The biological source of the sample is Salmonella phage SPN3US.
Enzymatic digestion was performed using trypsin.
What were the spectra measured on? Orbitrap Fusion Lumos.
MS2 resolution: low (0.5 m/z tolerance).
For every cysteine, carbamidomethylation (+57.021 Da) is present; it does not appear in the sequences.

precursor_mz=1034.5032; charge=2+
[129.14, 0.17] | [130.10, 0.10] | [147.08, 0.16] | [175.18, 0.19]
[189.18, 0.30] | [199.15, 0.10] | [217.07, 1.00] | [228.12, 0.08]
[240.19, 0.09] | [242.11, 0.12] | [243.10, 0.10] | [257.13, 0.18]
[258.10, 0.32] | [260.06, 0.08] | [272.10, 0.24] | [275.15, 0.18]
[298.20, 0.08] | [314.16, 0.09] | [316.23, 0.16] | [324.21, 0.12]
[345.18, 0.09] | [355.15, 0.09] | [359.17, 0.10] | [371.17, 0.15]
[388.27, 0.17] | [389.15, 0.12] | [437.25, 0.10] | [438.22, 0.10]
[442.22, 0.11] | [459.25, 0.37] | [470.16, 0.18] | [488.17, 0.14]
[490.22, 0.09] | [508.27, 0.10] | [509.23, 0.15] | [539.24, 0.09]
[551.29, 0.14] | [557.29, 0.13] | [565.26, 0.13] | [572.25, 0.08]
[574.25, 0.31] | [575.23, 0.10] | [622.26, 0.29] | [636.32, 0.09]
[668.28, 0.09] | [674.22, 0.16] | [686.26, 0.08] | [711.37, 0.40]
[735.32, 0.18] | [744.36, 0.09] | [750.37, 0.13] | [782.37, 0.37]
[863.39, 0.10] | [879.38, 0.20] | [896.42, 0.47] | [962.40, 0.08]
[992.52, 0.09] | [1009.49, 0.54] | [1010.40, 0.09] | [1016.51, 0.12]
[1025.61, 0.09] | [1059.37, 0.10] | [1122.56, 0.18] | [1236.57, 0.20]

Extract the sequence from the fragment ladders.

Taking the precursor at m/z 1034.5032 with its charge of 2+, we get a neutral mass of 2066.992 Da.

Start at 19.018 (water plus a proton) and follow the y series from the C-terminus:
y1 147.08: +128.06 = K/Q
y2 275.15: +128.07 = K/Q
y3 388.27: +113.12 = L/I
y4 459.25: +70.98 = A
y5 574.25: +115.00 = D
y6 711.37: +137.12 = H
y7 782.37: +71.00 = A
y8 896.42: +114.05 = N
y9 1009.49: +113.07 = L/I
y10 1122.56: +113.07 = L/I
y11 1236.57: +114.01 = N
Mass difference, last y ion to MH+: 831.43 = a gap that this step does not resolve

b ladder, read from the N-terminal end, beginning with a proton (1.007):
b2 217.07: +216.06 = a gap (could be D + T, or E + S, in either order)
b3 316.23: +99.16 = V
b5 488.17: +171.94 = a gap (could be A + T, or D + G, in either order)
b6 575.23: +87.06 = S
b(n) 1059.37: +484.14 = a gap that this step does not resolve

Between the cleavages of b 575.23 and y 1236.57, by the precursor mass: 257.21 = a gap (could be A + W, or C(+57.02) + P, or E + K/Q, or R + T, in either order)

Reading, N- to C-terminus: <216.06>V<171.94>S<257.21>NLLNAHDAL(K/Q)(K/Q) (unresolved stretches are given as masses). Each L may be isoleucine.

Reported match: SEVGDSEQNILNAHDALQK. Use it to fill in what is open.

216.06 Da is SE, whose residues add up to 216.075.
171.94 Da is GD, whose residues add up to 172.048.
257.21 Da is EQ, whose residues add up to 257.101.
Whole peptide: calculated 2066.987 Da, measured 2066.992.

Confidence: 99%
Ions assigned: b2 217.07, y9 1009.49, y8 896.42, y6 711.37, y7 782.37, y4 459.25, y2-NH3 258.10, y5 574.25, y8-NH3 879.38, y11 1236.57, y2 275.15, y2-H2O 257.13, b5-H2O 470.16, y10 1122.56, y3 388.27, y1 147.08, b3 316.23, y3-NH3 371.17, b5 488.17, y5-NH3 or b6-H2O 557.29, y4-NH3 442.22, b6 575.23, b10 1059.37, prec-H2O²⁺ 1025.61, b4-H2O 355.15, y9-NH3 992.52, a4 345.18, y9 iso1 1010.40, b7-H2O 686.26, b3-H2O 298.20